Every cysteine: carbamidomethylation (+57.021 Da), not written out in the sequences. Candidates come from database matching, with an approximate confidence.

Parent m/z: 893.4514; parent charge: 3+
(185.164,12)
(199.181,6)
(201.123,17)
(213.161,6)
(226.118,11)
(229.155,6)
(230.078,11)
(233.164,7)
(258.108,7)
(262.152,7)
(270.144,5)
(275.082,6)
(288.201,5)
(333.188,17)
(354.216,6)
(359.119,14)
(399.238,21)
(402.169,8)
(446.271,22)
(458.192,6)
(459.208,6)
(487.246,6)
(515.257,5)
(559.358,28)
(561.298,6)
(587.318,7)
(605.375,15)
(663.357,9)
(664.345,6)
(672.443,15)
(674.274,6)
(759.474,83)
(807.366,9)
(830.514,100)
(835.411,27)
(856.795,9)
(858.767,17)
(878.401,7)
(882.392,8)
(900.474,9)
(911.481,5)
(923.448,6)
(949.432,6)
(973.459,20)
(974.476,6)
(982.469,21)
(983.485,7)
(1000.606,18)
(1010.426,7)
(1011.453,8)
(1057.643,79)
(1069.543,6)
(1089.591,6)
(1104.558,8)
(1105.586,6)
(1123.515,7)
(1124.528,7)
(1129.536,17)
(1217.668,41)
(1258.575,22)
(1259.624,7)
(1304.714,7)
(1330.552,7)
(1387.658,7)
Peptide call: VLWVGDCELTNSSCGGLASLLLASR
Est. probability: 99%
Molecular formula: C114H188N32O38S2 | Error: +4.5 ppm | Bond coverage: 13 of 24 | Measured neutral mass: 2677.332 Da
Annotation: y8 at 830.514; y7 at 759.474; y11 at 1057.643; y12 at 1217.668; y5 at 559.358; y4 at 446.271; b3 at 399.238; y10 at 1000.606; y3 at 333.188; internal-SL at 201.123; y6 at 672.443; a2 at 185.164; y13 at 1304.714; y2 at 262.152; b2 at 213.161; internal-CGG at 275.082

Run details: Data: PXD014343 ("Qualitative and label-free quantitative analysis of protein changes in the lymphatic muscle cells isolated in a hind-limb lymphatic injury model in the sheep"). Sample: Ovis aries. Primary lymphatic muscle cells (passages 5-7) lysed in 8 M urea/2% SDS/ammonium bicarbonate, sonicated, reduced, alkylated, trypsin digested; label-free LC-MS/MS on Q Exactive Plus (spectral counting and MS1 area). Recorded for this sample: material: primary lymphatic muscle cells (cultured); medium: DMEM high glucose with 10% fetal bovine serum; pooling: cells pooled from three sheep by leg of origin. The proteins were cleaved with trypsin.